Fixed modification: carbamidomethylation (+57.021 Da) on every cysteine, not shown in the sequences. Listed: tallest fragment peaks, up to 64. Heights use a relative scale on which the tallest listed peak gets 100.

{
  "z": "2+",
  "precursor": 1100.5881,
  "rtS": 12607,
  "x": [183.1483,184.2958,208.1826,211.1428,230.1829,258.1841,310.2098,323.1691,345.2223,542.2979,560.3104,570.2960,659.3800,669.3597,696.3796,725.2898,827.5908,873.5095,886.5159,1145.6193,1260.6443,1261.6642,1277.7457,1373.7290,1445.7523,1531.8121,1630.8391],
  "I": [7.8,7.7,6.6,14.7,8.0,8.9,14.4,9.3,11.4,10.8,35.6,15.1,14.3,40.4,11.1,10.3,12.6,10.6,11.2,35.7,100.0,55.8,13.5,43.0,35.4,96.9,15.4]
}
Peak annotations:
y3 +GLR: 345.2223
y5 +SQ: 560.3104
y6 +V: 659.3800
y8 +TL: 873.5095
y11 +GSQ: 1145.6193
y12 +N(deam): 1260.6443
y13 +L: 1373.7290
b5: 570.2960
b6 +V: 669.3597
y5-H2O: 542.2979
int PL-CO: 183.1483
int PL: 211.1428
int PLV: 310.2098
Suggested sequence: LMDPLVSALN(deam)GSQTLVSQGLR
Confidence: high
Elemental formula: C94H162N26O32S
Calculated monoisotopic mass: 2199.1569 Da
Precursor error: +2.1 ppm
Taxon: Homo sapiens
Neutral mass: 2199.162 Da
Stretches of unproven order: L1-L5, S7-A8, G11-Q13, T14-L15, S17-Q18, G19-R21

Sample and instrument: The specimen is from Homo sapiens. The sample: strain: K562; treatment: none (nuclear proteome); extract: nuclear extract, FASP digest; method: label-free, SAX fractionation; fraction: SAX pH 6. The fragments were produced by HCD.